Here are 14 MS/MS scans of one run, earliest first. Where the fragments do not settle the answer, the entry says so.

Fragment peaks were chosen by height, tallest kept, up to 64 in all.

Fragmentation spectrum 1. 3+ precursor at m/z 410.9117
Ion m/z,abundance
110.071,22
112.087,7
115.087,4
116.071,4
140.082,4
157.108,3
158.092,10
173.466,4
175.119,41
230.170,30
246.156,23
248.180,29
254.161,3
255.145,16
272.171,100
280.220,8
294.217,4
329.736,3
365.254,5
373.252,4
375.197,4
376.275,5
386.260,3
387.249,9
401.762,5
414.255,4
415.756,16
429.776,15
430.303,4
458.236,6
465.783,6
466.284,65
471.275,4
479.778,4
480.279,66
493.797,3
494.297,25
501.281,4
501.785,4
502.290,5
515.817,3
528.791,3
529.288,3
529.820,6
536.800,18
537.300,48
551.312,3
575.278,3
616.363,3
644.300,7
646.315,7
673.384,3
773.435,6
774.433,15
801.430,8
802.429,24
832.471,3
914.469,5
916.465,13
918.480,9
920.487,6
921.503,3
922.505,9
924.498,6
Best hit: [+229.1629]-K[+229.1629]GEGEPR (0.75)
Interpreted peaks: {"175.119": "y1", "272.171": "y2", "458.236": "y4", "644.300": "y6", "294.217": "b1^2", "387.249": "b3^2", "415.756": "b4^2", "480.279": "b5^2", "157.108": "y1-H2O", "158.092": "y1-NH3", "254.161": "y2-H2O", "255.145": "y2-NH3", "471.275": "b5-H2O^2", "112.087": "imm(R-NH3)", "230.170": "whole tag"}

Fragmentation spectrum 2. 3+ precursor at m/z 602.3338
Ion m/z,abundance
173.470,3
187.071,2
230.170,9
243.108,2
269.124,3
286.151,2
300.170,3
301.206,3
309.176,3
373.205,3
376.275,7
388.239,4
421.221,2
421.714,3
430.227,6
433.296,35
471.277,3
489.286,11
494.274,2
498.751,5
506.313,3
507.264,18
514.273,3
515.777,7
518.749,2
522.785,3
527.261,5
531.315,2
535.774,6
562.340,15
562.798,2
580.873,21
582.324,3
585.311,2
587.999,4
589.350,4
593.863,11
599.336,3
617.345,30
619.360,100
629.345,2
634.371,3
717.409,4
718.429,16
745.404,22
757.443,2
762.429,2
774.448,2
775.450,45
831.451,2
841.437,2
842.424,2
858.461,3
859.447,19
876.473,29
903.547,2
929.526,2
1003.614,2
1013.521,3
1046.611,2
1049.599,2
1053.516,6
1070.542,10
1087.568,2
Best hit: unknown

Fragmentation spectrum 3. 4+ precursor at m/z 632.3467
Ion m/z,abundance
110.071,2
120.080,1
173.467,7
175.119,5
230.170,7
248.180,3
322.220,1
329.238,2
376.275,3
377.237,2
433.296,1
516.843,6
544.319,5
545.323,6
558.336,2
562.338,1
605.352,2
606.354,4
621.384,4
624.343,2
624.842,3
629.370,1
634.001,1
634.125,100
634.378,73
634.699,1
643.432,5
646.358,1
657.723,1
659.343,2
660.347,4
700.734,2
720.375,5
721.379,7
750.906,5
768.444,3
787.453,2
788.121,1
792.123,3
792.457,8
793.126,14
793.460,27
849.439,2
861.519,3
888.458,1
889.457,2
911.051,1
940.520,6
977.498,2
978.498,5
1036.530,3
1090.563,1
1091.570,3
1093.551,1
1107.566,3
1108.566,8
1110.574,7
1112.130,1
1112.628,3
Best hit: not identified

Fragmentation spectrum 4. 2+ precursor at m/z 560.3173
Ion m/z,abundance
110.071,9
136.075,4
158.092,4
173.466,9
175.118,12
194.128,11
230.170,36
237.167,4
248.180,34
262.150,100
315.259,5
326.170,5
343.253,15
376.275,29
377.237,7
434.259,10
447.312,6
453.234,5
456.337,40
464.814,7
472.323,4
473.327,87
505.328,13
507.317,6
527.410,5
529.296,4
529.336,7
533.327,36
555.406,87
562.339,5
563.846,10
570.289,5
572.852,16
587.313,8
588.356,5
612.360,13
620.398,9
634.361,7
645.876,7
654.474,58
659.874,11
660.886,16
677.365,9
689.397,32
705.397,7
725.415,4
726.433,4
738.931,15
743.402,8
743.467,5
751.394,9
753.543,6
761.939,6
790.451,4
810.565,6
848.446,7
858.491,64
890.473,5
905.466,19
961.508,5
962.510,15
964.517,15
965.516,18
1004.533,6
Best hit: [+229.1629]-FGVPLDSR (0.75)
Interpreted peaks: {"175.118": "y1", "262.150": "y2", "587.313": "y5", "743.402": "y7", "377.237": "b1", "434.259": "b2", "533.327": "b3", "743.467": "b5", "858.491": "b6", "158.092": "y1-NH3", "570.289": "y5-NH3", "505.328": "a3", "326.170": "internal PLD", "230.170": "whole tag"}

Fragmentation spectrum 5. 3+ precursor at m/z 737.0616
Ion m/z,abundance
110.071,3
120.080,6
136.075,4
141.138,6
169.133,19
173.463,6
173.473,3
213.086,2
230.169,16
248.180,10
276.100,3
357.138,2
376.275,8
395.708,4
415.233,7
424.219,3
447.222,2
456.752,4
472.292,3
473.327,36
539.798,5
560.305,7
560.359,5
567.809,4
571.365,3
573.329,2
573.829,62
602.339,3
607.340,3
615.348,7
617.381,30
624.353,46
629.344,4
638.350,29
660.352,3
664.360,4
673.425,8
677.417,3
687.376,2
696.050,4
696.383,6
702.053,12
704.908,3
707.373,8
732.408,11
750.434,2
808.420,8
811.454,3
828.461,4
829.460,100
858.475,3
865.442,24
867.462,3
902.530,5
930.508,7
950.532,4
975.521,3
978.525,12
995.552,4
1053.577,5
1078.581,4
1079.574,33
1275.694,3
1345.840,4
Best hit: none found

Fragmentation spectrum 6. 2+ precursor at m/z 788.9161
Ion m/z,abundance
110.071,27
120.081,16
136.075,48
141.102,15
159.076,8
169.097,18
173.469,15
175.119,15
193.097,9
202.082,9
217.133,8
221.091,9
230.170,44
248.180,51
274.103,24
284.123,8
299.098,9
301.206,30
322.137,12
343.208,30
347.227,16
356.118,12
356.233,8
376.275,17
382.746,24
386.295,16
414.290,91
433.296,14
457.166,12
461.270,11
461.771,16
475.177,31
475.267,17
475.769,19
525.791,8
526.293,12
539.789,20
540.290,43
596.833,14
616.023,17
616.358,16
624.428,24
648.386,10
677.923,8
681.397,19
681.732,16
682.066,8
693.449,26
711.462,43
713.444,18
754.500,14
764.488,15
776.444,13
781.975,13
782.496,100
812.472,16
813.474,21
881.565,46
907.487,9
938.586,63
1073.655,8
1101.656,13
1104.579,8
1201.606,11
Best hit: not identified

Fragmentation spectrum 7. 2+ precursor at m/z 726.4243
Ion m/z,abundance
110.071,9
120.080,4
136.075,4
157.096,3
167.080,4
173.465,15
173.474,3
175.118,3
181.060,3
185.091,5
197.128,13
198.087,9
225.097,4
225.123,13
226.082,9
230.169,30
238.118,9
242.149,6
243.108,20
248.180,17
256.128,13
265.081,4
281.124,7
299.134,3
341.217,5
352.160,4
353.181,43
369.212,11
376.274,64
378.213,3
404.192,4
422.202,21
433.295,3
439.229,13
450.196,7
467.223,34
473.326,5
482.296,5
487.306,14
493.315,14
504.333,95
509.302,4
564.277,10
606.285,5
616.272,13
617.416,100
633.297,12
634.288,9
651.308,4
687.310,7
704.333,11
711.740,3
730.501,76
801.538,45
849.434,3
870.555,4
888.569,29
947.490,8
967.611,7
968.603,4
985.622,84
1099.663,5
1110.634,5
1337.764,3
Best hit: unidentified

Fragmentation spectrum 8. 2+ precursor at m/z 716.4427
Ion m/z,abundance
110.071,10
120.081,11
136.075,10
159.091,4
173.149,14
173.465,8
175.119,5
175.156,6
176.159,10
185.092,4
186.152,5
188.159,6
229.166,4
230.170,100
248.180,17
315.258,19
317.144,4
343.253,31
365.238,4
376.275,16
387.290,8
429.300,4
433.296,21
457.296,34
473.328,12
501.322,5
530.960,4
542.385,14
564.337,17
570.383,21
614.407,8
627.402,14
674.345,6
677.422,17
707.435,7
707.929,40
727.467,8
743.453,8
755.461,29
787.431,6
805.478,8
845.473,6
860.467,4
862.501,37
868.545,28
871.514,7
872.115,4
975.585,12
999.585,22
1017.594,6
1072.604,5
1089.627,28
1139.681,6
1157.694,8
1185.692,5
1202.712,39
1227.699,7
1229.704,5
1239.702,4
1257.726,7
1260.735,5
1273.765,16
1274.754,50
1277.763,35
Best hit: [+229.1629]-ARLGRDSAK[+229.1629] (0.25)
Interpreted peaks: {"376.275": "y1", "805.478": "y5", "862.501": "y6", "975.585": "y7", "570.383": "b3", "627.402": "b4", "429.300": "y2-H2O", "845.473": "y6-NH3", "707.435": "parent-H2O^2", "707.929": "parent-NH3^2", "230.170": "whole tag"}

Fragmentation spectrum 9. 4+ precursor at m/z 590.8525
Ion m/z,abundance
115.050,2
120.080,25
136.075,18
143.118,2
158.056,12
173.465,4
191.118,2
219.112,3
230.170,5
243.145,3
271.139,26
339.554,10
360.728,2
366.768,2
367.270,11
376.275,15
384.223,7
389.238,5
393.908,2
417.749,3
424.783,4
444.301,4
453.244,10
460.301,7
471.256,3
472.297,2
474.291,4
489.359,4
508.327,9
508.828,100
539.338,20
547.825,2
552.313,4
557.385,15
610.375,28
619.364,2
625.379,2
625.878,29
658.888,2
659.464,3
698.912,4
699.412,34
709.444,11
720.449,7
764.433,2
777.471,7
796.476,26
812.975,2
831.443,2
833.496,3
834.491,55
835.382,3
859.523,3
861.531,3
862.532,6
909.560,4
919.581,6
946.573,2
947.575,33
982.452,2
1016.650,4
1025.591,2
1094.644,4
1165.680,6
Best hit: no confident match

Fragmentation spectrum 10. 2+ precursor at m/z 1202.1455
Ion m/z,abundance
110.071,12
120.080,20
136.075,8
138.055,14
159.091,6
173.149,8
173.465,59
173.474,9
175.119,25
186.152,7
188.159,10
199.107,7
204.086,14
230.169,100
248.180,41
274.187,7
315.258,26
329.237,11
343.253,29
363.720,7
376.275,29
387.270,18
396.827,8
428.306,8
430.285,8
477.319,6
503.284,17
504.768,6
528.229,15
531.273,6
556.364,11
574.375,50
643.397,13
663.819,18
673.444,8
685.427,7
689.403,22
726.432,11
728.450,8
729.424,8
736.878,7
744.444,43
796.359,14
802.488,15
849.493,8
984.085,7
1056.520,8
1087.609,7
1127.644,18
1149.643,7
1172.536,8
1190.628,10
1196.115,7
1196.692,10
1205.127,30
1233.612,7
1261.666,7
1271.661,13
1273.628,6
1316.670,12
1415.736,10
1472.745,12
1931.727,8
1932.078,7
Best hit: [+229.1629]-IC[+57.0215]PIFQVSNVTGENLDLVR (0.90)
Protein match: GTP-binding protein 1-like protein (CTHT_0071710, G0SFQ3) | Location: 383-401
Interpreted peaks: {"175.119": "y1", "274.187": "y2", "387.270": "y3", "729.424": "y6", "1316.670": "y12", "1415.736": "y13", "343.253": "b1", "503.284": "b2", "1087.609": "b7", "1271.661": "b9-NH3", "315.258": "a1", "120.080": "imm(F)", "230.169": "whole tag"}

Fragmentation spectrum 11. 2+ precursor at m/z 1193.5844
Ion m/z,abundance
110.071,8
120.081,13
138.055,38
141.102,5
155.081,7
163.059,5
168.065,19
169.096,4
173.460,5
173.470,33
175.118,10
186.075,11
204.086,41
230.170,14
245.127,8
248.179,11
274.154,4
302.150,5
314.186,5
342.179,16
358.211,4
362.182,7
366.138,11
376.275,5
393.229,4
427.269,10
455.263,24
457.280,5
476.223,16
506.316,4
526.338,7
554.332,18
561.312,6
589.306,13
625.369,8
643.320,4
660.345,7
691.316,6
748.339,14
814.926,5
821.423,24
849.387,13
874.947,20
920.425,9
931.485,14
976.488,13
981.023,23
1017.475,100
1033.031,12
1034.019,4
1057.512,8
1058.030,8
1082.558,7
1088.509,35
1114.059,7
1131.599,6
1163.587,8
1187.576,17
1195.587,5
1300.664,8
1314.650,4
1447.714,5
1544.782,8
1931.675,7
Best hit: unassigned

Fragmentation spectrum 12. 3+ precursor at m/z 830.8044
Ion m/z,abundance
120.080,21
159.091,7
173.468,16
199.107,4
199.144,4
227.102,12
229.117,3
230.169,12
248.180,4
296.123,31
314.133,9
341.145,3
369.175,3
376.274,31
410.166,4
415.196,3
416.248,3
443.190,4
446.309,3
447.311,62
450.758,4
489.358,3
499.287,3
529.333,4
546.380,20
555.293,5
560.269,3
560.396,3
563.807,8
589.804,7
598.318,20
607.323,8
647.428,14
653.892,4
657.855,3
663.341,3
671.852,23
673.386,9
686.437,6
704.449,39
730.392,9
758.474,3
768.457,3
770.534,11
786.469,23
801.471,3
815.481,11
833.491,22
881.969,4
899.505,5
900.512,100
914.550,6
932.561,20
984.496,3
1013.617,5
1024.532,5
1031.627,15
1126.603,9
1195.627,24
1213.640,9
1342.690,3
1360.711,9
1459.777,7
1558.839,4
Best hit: unassigned

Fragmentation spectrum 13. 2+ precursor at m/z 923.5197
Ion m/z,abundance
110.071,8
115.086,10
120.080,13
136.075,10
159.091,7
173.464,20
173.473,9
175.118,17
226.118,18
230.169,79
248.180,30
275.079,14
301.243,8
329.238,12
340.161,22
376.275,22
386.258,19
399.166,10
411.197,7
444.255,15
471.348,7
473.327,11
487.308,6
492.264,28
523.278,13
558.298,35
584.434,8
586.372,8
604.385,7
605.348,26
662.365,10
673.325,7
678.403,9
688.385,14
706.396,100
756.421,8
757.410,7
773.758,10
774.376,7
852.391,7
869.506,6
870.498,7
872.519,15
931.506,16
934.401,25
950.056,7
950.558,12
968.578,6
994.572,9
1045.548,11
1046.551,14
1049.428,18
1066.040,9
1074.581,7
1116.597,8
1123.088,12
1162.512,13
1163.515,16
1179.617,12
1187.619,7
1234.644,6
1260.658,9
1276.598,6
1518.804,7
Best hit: [+229.1629]-VTGVWSDAILSELAR (0.85)
Protein match: F-box domain-containing protein (CTHT_0047850, G0SAU8) | Location: 585-599
Interpreted peaks: {"175.118": "y1", "872.519": "y8", "1074.581": "y10", "1260.658": "y11", "329.238": "b1", "487.308": "b3", "586.372": "b4", "1045.548": "b8", "301.243": "a1", "159.091": "imm(W)", "230.169": "whole tag", "1046.551": "b8+i"}

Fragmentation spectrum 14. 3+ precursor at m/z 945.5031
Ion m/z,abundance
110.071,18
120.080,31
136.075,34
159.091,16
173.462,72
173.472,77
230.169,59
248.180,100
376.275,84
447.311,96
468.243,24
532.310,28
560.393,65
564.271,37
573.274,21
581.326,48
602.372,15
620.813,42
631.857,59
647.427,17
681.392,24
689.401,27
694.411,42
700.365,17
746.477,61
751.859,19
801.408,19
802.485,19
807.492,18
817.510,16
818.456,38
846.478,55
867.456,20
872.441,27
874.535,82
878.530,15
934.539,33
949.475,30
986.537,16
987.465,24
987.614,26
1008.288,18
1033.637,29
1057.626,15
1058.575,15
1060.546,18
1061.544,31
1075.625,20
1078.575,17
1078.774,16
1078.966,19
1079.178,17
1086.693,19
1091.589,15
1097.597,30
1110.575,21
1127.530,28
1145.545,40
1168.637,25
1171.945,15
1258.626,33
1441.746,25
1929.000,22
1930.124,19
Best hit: [+229.1629]-NPVC[+57.0215]TADGTIFDVEVIGAWLAK[+229.1629] (0.90)
Protein match: Peptidyl-prolyl cis-trans isomerase-like 2 (CTHT_0070810, G0SFH2) | Location: 62-83
Interpreted peaks: {"376.275": "y1", "447.311": "y2", "560.393": "y3", "746.477": "y4", "817.510": "y5", "874.535": "y6", "987.614": "y7", "1086.693": "y8", "700.365": "b4", "801.408": "b5", "872.441": "b6", "987.465": "b7", "1145.545": "b9", "1258.626": "b10", "1127.530": "b9-H2O", "120.080": "imm(F)", "159.091": "imm(W)", "230.169": "whole tag"}

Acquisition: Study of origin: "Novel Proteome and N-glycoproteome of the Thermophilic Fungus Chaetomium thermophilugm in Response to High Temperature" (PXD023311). Organism: Thermochaetoides thermophila. The sample: strain: CGMCC 3.17990; material: mycelium; medium: CCM medium; time: 3 days growth; temperature: 30, 50 and 55 °C mixed in one TMT set; fraction: 13. Protease used: trypsin. For these measurements the instrument was Q Exactive Plus and fragmentation was done by HCD.